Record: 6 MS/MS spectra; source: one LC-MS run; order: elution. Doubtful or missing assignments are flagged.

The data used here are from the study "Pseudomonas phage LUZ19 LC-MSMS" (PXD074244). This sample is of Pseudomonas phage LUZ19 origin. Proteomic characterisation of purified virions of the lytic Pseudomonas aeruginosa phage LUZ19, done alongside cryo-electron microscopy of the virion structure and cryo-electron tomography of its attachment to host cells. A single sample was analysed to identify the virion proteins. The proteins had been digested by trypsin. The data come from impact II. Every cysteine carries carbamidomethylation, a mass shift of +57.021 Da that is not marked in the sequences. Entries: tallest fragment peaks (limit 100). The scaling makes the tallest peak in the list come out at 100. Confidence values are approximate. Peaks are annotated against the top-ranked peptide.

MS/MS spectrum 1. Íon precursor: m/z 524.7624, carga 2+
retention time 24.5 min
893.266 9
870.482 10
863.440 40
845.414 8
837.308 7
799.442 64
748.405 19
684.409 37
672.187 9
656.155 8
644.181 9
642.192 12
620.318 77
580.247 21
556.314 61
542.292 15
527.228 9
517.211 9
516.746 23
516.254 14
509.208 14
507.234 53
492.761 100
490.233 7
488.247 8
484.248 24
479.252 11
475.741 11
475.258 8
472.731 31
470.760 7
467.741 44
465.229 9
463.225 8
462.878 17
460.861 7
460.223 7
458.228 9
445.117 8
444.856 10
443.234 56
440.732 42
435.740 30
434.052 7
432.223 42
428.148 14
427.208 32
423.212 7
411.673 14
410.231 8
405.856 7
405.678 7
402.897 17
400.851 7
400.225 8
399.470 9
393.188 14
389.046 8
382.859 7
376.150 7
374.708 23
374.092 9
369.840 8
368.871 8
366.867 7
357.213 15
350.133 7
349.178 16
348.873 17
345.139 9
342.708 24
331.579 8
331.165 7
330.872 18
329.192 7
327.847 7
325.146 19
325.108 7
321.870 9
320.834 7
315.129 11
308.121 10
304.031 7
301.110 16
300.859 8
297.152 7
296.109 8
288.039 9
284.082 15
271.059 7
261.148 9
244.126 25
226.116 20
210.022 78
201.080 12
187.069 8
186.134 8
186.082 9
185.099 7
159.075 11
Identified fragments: 393.188: y3, 507.234: y4, 620.318: y5, 748.405: y6, 374.708: y6^2, 863.440: y7, 432.223: y7^2, 467.741: y8^2, 542.292: b5, 329.192: y3-64, 443.234: y4-64, 684.409: y6-64, 342.708: y6-64^2, 799.442: y7-64, 400.225: y7-64^2, 870.482: y8-64, 435.740: y8-64^2, 492.761: precursor-64^2, 516.254: precursor-17^2, 357.213: int DKL
Peptide: NADKLNAM(ox)R - 95%
Chemical formula: C41H73N15O15S
Monoisotopic mass: 1047.5131 Da
From protein: Internal virion protein (gp36, A9J7C3)
Stretches of unproven order: A7-R9

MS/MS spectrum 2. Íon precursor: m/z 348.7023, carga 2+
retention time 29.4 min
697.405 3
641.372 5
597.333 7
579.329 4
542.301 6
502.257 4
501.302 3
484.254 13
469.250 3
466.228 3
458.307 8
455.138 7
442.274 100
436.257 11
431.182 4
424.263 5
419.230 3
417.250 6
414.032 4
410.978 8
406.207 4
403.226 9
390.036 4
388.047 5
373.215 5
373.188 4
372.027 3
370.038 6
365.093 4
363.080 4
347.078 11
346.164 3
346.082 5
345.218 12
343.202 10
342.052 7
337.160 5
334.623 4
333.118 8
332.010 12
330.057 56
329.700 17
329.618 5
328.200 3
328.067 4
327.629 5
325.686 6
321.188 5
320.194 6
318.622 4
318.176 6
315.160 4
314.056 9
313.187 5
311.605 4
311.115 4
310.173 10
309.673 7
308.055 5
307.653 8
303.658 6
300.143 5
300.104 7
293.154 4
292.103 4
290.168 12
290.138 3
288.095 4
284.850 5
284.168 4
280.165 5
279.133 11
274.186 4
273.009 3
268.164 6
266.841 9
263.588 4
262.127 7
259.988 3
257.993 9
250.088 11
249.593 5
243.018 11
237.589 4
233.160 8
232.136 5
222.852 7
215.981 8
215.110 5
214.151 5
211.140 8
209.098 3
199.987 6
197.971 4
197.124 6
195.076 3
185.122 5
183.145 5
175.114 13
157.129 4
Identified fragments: none
Peptide: unassigned

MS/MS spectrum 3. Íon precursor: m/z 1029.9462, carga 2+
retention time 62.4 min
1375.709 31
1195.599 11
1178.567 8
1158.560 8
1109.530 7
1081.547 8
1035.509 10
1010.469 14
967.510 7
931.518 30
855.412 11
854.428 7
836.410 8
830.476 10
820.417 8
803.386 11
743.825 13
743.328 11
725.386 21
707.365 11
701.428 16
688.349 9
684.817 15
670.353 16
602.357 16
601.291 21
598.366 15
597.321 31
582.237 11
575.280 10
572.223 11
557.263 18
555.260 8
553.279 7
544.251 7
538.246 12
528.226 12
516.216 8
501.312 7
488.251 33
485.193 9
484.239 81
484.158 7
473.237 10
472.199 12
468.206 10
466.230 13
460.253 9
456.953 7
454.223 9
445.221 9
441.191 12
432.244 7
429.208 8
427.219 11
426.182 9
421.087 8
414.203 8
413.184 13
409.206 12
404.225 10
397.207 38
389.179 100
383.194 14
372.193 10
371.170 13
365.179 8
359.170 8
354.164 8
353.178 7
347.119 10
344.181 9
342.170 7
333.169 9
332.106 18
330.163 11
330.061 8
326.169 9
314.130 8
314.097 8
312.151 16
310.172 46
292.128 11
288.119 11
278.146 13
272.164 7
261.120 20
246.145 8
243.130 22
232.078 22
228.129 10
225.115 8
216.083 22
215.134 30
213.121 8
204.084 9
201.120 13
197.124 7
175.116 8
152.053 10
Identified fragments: none
Peptide: no reliable match

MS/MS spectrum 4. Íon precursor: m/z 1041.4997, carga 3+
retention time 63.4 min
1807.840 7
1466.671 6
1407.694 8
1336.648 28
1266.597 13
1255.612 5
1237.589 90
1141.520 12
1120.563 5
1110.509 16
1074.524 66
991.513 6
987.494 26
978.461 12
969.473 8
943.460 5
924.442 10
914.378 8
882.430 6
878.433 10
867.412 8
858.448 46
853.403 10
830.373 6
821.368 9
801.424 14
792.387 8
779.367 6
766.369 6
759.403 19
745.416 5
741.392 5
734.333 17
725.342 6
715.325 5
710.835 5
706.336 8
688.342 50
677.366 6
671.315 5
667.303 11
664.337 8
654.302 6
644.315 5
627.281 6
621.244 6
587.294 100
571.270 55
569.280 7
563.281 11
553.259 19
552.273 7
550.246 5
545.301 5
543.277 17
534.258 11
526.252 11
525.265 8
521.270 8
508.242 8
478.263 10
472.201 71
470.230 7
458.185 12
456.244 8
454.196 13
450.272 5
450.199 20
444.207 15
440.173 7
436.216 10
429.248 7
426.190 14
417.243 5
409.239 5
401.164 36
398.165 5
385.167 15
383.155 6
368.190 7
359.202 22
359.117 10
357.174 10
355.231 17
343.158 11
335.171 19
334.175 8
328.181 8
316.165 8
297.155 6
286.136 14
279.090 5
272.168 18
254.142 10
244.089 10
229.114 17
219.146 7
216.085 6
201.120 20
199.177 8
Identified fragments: none
Peptide: no reliable match

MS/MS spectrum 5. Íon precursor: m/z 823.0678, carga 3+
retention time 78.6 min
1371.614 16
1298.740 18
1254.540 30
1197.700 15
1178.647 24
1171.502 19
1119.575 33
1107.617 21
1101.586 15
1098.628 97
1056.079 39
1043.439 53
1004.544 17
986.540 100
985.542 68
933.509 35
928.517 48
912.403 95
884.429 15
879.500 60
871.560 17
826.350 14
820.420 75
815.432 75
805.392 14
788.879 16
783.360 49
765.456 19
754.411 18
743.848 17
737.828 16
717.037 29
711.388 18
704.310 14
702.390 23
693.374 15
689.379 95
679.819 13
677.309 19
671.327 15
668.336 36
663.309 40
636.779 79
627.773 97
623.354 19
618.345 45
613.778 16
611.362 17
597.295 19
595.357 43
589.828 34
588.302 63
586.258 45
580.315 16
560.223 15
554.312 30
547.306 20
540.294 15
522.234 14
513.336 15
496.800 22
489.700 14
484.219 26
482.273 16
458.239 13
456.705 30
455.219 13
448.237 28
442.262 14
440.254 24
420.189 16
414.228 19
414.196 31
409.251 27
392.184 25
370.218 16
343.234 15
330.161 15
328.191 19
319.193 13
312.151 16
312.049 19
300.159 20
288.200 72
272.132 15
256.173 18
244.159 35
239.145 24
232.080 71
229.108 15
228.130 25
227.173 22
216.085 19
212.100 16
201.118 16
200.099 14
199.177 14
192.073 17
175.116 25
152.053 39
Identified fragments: none
Peptide: unassigned

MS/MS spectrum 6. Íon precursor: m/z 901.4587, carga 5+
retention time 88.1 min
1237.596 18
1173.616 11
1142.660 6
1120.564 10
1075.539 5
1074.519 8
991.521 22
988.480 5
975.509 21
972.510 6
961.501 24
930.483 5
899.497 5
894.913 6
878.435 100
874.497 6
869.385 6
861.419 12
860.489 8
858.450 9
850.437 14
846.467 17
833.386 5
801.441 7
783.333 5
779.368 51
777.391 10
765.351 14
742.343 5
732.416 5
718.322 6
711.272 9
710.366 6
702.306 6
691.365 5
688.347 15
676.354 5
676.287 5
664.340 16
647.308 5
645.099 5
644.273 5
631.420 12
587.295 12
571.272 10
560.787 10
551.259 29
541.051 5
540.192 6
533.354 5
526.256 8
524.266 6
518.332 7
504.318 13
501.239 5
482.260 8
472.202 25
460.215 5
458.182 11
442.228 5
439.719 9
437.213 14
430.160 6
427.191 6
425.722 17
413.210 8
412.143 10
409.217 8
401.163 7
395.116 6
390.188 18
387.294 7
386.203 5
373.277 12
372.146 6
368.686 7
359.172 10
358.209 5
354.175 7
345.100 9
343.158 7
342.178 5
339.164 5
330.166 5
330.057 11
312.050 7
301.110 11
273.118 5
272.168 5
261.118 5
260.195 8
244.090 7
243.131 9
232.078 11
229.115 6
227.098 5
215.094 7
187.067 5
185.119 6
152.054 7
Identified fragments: none
Peptide: unassigned